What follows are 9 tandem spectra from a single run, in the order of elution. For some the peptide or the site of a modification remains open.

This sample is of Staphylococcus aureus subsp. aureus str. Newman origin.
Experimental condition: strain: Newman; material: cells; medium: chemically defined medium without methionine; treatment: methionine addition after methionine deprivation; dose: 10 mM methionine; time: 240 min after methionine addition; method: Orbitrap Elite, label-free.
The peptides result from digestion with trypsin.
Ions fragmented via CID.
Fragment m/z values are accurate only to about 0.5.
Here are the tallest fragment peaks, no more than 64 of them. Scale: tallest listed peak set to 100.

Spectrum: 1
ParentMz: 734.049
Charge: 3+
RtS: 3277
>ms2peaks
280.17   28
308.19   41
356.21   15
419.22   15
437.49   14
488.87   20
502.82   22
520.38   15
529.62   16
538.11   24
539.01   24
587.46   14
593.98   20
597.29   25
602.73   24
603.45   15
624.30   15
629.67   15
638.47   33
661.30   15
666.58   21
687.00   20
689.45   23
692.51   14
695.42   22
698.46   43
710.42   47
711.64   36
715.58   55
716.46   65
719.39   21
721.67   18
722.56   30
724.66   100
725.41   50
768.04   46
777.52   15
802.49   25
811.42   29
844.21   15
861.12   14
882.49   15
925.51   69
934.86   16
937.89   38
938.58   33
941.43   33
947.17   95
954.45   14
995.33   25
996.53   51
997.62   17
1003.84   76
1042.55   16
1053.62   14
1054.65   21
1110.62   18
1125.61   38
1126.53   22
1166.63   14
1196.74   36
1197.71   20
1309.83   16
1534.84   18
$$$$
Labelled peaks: 597.29 = y5+, 710.42 = y6+ +L, 811.42 = y7+ +T, 925.51 = y8+ +N, 996.53 = y9+ +A, 1125.61 = y10+ +E, 1196.74 = y11+ +A, 1309.83 = y12+ +L, 719.39 = y13++ +Q, 1534.84 = y14+ +P, 768.04 = y14++, 882.49 = y16++ +TK, 947.17 = y17++ +E, 1003.84 = y18++ +I, 308.19 = b2+ +[+57.0215]-HI, 502.82 = b8++, 602.73 = b10++ +AE, 638.47 = b11++ +A, 695.42 = b12++ +N, 802.49 = b14++ +TL, 934.86 = b16++ +TY, 419.22 = b3-H2O+, 593.98 = b10-H2O++, 844.21 = b15-H2O++, 280.17 = a2+, 997.62 = y9+ M+1, 1126.53 = y10+ M+1, 1197.71 = y11+ M+1
Suggested sequence: [+57.0215]-HIETKPQLAEANTLTYGTR [tentative]; H[+57.0215]IETKPQLAEANTLTYGTR [tentative]
Positional isomers that this scan does not fully resolve.
Measured neutral mass: 2199.125 Da

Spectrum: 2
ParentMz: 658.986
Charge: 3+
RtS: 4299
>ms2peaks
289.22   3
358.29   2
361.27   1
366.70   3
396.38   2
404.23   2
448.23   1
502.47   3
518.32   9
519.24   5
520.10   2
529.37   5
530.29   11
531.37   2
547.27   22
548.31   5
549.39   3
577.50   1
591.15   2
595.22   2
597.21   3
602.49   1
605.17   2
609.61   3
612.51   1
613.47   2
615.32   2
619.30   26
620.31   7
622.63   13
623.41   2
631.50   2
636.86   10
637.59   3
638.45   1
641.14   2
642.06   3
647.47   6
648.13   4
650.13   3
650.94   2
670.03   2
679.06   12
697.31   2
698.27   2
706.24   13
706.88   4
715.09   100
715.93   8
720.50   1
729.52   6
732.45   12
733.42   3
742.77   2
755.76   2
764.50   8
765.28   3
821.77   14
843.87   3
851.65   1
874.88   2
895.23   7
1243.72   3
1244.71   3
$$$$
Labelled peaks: 289.22 = y2+ +NR, 518.32 = y4+ +ND, 619.30 = y5+ +T, 732.45 = y6+ +I, 366.70 = y6++, 715.09 = y12++, 764.50 = y13++ +V, 821.77 = y14++ +N, 895.23 = y15++ +F, 448.23 = b4+, 547.27 = b5+ +V, 1243.72 = b11+, 622.63 = b11++, 679.06 = b12++ +I, 843.87 = b15++ +TND, 530.29 = b5-NH3+, 670.03 = b12-H2O++, 706.24 = y12-H2O++ or y12-NH3++, 531.37 = b5-NH3+ M+1, 548.31 = b5+ M+1, 620.31 = y5+ M+1, 733.42 = y6+ M+1, 1244.71 = b11+ M+1
Suggested sequence: ADFNVPLK[+57.0215]DGEITNDNR [doubtful]; ADFNVPLKDGE[+57.0215]ITNDNR [doubtful]; ADFNVPLKD[+57.0215]GEITNDNR [doubtful]
Positional isomers that this scan does not fully resolve.
Measured neutral mass: 1973.936 Da

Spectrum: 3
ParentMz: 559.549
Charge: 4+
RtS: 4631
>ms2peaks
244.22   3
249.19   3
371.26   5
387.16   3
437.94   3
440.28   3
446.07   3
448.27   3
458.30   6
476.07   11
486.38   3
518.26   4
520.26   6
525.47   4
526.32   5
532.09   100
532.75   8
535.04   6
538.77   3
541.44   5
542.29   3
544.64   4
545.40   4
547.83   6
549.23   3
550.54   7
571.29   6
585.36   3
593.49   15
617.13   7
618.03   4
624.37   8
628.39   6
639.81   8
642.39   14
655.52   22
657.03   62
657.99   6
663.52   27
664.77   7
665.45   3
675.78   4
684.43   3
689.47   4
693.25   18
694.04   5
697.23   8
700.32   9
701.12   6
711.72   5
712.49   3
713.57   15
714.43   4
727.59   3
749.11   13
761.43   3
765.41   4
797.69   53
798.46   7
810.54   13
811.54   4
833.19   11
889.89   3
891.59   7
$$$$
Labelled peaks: 628.39 = y11++, 657.03 = y12++ +G, 713.57 = y13++ +L, 476.07 = y13+++, 797.69 = y15++ +PA, 532.09 = y15+++, 833.19 = y16++ +A, 593.49 = y17+++ +L, 655.52 = y19+++ +DA, 693.25 = y20+++ +I, 387.16 = b4+, 458.30 = b5+ +A, 571.29 = b6+ +L, 642.39 = b7+ +A, 810.54 = b9+ +PA, 697.23 = b21+++, 440.28 = b5-H2O+, 624.37 = b7-H2O+, 700.32 = b15-H2O++, 749.11 = y14++ or b16-H2O++, 811.54 = b9+ M+1
Suggested sequence: TGIDALAPALGSVH[+57.0215]GPYKGEPK [doubtful]; TGIDALAPALGSVHGPYK[+57.0215]GEPK [doubtful]; TGIDALAPALGSVHGPYKGE[+57.0215]PK [doubtful]
Positional isomers that this scan does not fully resolve.
Measured neutral mass: 2234.167 Da

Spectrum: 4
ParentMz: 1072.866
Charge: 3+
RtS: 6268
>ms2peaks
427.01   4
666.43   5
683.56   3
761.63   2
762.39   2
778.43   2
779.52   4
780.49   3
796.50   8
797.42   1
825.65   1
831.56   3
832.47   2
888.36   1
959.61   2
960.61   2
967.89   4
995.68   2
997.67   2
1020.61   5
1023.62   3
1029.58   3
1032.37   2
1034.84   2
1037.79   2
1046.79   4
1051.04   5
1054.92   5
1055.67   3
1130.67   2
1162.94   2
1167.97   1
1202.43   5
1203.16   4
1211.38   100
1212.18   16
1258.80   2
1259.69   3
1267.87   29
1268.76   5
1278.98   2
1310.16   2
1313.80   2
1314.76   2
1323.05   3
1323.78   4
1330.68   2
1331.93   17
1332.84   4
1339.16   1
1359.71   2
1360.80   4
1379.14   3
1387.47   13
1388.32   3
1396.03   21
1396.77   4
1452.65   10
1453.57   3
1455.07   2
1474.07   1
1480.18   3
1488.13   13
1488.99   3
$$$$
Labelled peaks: 1032.37 = y19++, 1211.38 = y22++ +PNF, 1267.87 = y23++ +L, 1331.93 = y24++ +Q, 1396.03 = y25++ +Q, 1452.65 = y26++ +L, 1488.13 = y27++ +A, 683.56 = b6+, 796.50 = b7+ +L, 1258.80 = y23-H2O++, 779.52 = b7-NH3+, 780.49 = b7-NH3+ M+1, 797.42 = b7+ M+1
Suggested sequence: NQALQQLPNFQTALNAANNEANK[+57.0215]FGSNNK [doubtful]; NQALQQLPNFQTALNAANNE[+57.0215]ANKFGSNNK [doubtful]
Positional isomers that this scan does not fully resolve.
Measured neutral mass: 3215.576 Da

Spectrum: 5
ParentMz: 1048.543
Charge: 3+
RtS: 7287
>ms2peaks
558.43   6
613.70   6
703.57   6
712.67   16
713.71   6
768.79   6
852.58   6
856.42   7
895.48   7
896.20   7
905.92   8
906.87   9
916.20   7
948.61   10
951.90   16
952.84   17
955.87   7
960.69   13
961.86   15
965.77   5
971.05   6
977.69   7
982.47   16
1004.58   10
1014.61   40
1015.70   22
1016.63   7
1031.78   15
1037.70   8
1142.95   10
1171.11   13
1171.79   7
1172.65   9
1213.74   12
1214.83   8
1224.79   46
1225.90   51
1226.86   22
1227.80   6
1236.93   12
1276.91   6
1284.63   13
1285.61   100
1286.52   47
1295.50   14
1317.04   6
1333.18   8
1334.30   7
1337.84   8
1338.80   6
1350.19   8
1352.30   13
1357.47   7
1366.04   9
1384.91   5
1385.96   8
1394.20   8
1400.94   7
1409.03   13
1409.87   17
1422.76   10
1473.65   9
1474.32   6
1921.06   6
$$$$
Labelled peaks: 1014.61 = y9+, 1224.79 = y11+ +PL, 1337.84 = y12+ +L, 905.92 = y16++, 955.87 = y17++ +V, 1171.11 = y21++, 1284.63 = y23++ +PM, 960.69 = b18++, 1285.61 = b24++, 951.90 = b18-NH3++ or b18-H2O++, 1015.70 = y9+ M+1, 1338.80 = y12+ M+1
Suggested sequence: SLTGGC[+57.0215]PMGPYIVTKDELPLPEN[+0.9840]VNIVTK [tentative]; SLTGGC[+57.0215]PMGPYIVTKDELPLPENVN[+0.9840]IVTK [doubtful]
Positional isomers that this scan does not fully resolve.
Measured neutral mass: 3142.607 Da

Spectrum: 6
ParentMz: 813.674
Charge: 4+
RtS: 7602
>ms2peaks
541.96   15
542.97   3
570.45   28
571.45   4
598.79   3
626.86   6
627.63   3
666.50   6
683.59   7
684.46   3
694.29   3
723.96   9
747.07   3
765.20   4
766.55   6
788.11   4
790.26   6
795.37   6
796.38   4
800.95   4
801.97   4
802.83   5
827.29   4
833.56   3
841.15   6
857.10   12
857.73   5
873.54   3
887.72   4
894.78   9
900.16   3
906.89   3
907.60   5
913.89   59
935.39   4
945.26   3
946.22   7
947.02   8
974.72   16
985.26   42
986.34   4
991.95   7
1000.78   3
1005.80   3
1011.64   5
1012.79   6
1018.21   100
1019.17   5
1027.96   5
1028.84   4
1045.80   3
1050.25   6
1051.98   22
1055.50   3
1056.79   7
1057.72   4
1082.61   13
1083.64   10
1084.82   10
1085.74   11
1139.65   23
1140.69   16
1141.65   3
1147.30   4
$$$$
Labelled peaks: no ion series assigned
Suggested sequence: not identified
Measured neutral mass: 3250.667 Da

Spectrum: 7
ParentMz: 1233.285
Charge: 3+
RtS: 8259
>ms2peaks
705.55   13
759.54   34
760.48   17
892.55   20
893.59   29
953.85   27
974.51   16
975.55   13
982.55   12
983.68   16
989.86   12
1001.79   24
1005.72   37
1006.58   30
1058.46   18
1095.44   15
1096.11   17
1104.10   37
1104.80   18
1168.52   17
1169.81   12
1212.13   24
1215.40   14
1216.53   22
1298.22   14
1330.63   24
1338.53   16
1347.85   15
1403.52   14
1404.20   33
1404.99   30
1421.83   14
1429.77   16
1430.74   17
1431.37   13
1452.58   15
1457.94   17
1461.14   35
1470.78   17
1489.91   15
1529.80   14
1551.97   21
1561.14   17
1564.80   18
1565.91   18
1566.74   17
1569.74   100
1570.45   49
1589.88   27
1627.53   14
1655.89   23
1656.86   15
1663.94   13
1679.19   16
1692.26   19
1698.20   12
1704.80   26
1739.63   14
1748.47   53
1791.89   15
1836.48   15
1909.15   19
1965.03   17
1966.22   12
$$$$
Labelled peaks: 892.55 = y8+, 1005.72 = y9+ +I, 1104.80 = y10+ +V, 1564.80 = y14+, 1791.89 = y16+ +VQ, 1429.77 = y25++, 1168.52 = b20++, 1403.52 = b24++, 1565.91 = y14+ M+1
Suggested sequence: LLEQLNQPEAHLYQIDVQSDEEVINGFEQIGK picked at isotope +1 [doubtful]; LLEQLN[+0.9840]QPEAHLYQIDVQSDEEVINGFEQIGK [doubtful]; LLEQLNQ[+0.9840]PEAHLYQIDVQSDEEVINGFEQIGK [doubtful]; LLEQ[+0.9840]LNQPEAHLYQIDVQSDEEVINGFEQIGK [doubtful]
Measured neutral mass: 3696.833 Da (M+1 peak)

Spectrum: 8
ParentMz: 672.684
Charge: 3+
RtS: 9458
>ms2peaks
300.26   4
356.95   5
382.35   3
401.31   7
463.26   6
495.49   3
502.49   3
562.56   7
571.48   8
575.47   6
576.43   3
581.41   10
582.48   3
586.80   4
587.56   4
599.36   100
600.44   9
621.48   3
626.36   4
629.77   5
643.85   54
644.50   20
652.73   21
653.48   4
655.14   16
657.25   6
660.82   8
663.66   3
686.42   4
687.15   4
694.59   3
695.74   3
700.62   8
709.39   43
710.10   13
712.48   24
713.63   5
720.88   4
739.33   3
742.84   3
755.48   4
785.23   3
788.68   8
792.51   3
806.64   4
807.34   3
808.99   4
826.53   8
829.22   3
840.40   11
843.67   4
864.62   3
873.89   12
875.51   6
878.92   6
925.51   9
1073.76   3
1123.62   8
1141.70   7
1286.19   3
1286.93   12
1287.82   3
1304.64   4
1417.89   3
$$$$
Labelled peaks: 401.31 = y3+ +PER, 599.36 = y5+ +PT, 300.26 = y5++, 712.48 = y6+ +I, 875.51 = y7+ +Y, 382.35 = b3+ +[+26.0157]-ILE, 495.49 = b4+ +L, 626.36 = b5+ +M, 755.48 = b6+ +E, 826.53 = b7+ +A, 925.51 = b8+ +V, 1141.70 = b10+ +DT, 571.48 = b10++, 1304.64 = b11+ +Y, 652.73 = b11++, 1417.89 = b12+ +I, 709.39 = b12++, 581.41 = y5-H2O+, 1123.62 = b10-H2O+, 643.85 = b11-H2O++, 700.62 = b12-H2O++, 582.48 = y5-H2O+ M+1, 600.44 = y5+ M+1, 713.63 = y6+ M+1
Suggested sequence: [+26.0157]-ILELMEAVDTYIPTPER [leaning]
Measured neutral mass: 2015.030 Da

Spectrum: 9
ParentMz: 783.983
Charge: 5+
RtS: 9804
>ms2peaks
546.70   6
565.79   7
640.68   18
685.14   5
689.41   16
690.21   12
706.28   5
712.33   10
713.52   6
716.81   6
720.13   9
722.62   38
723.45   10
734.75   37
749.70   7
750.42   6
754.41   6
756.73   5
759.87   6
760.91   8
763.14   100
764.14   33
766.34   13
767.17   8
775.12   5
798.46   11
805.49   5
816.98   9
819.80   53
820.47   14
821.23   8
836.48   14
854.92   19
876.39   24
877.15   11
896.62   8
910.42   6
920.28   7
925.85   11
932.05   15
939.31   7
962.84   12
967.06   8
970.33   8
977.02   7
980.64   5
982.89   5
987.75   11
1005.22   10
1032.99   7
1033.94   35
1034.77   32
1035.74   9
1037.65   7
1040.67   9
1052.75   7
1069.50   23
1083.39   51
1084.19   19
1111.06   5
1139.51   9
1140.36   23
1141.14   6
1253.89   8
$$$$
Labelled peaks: 734.75 = y13++, 763.14 = y14++ +G, 819.80 = y15++ +I, 925.85 = y17++ +VI, 712.33 = b6+, 1033.94 = b18++, 689.41 = b18+++, 1083.39 = b19++ +V, 722.62 = b19+++, 1069.50 = a9+, 816.98 = b22+++ or b14-H2O++, 1139.51 = b20++ or y31+++, 713.52 = b6+ M+1
Suggested sequence: LQEEDPTFHAHTDEETGQVIIGGMGELHLDILVDR picked at isotope +1 [doubtful]; LQEEDPTFHAHTDEETGQ[+0.9840]VIIGGMGELHLDILVDR [doubtful]; LQ[+0.9840]EEDPTFHAHTDEETGQVIIGGMGELHLDILVDR [doubtful]
Measured neutral mass: 3914.879 Da (M+1 peak)